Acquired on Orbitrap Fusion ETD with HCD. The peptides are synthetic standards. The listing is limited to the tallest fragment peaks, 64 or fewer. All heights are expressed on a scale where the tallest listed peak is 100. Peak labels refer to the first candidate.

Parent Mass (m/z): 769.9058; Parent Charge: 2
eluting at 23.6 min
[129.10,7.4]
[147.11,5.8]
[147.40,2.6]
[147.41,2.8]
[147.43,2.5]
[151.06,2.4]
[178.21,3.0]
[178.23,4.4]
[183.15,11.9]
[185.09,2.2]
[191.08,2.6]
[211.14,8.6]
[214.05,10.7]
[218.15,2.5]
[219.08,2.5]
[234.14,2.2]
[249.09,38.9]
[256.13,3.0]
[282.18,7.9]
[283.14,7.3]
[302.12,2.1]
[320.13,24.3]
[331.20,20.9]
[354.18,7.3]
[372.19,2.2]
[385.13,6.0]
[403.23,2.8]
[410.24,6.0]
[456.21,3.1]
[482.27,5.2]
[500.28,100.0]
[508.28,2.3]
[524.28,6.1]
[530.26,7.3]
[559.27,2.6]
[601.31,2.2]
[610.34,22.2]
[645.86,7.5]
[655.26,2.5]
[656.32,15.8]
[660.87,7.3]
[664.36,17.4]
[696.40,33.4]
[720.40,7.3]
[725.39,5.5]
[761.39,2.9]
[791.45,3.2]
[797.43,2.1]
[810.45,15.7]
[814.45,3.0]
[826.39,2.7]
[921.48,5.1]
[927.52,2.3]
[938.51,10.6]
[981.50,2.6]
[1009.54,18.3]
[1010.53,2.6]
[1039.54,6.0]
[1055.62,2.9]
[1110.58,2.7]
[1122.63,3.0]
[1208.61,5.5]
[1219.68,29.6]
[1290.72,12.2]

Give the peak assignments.
129.10 -> y1-H2O, 147.11 -> y1, 191.08 -> a2, 218.15 -> y2, 219.08 -> b2, 282.18 -> API internal, 283.14 -> PGQ internal, 354.18 -> PGQA internal, 403.23 -> y4, 410.24 -> PIAQ internal, 500.28 -> y5, 524.28 -> PIAQN internal, 660.87 -> y13++, 696.40 -> y7, 761.39 -> prec-NH3++, 826.39 -> b8-NH3, 1039.54 -> b10, 1110.58 -> y11

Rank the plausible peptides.
M[Oxidation]APIAQNTPVPGQAK (prob. 0.99)

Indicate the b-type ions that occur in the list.
b2 and b10.

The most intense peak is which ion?
m/z 500.28, ion y5, the last 5 residues (PGQAK), charge 1+.

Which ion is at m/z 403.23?
At m/z 403.23 the ion is y4, which denotes the last 4 residues (GQAK), charge 1+.